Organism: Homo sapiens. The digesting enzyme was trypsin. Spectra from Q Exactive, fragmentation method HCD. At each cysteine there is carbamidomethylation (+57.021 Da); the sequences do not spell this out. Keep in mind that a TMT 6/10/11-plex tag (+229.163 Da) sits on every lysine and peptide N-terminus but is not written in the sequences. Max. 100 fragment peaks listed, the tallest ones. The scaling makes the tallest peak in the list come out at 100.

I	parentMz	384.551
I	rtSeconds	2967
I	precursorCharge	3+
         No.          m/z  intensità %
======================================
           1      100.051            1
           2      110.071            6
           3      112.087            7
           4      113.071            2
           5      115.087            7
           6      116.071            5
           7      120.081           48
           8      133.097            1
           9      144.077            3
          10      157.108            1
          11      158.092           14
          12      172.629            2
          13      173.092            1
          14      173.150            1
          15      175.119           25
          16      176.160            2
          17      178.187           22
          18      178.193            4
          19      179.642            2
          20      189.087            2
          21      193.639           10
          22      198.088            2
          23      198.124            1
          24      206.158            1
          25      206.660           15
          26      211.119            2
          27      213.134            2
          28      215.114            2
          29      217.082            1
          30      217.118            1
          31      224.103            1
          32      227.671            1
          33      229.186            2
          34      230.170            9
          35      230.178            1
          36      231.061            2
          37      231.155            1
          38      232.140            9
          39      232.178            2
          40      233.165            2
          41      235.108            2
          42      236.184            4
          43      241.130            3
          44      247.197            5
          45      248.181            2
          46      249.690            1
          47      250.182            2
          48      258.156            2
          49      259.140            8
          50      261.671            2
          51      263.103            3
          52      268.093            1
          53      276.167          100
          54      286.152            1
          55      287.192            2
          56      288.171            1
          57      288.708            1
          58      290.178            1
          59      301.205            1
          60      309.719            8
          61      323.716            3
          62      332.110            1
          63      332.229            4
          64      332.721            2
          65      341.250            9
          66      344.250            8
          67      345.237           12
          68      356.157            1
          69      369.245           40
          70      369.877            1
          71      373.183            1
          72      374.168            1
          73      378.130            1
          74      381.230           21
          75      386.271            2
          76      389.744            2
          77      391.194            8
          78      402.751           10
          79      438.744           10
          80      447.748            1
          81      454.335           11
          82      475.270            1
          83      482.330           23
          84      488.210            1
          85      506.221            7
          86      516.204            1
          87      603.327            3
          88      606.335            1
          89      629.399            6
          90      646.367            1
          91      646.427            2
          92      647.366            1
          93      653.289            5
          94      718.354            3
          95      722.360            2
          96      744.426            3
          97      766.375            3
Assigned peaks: 175.119 [y1], 276.167 [y2], 391.194 [y3], 506.221 [y4], 653.289 [y5], 766.375 [y6], 386.271 [b1], 193.639 [b1(2+)], 250.182 [b2(2+)], 646.427 [b3], 323.716 [b3(2+)], 381.230 [b4(2+)], 438.744 [b5(2+)], 157.108 [y1-H2O], 158.092 [y1-NH3], 258.156 [y2-H2O], 259.140 [y2-NH3], 373.183 [y3-H2O], 374.168 [y3-NH3], 488.210 [y4-H2O], 482.330 [b2-NH3], 629.399 [b3-NH3], 744.426 [b4-NH3], 189.087 [int. DT-CO], 217.082 [int. DT], 231.061 [int. DD], 235.108 [int. FD-CO], 263.103 [int. FD], 332.110 [int. DDT], 378.130 [int. FDD], 112.087 [imm. R-NH3], 120.081 [imm. F], 230.170 [intact tag]
Best hit: RLFDDTR
Confidence in the match: confident
Modified residues: only the fixed ones | Chemical formula: C47[13C]4H83N14[15N]O15 | Matched intensity: 57% | Cleavages seen: 6 of 6 | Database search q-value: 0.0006 | Protein's organism: Homo sapiens | Neutral mass: 1150.631 Da | Stretches of unproven order: none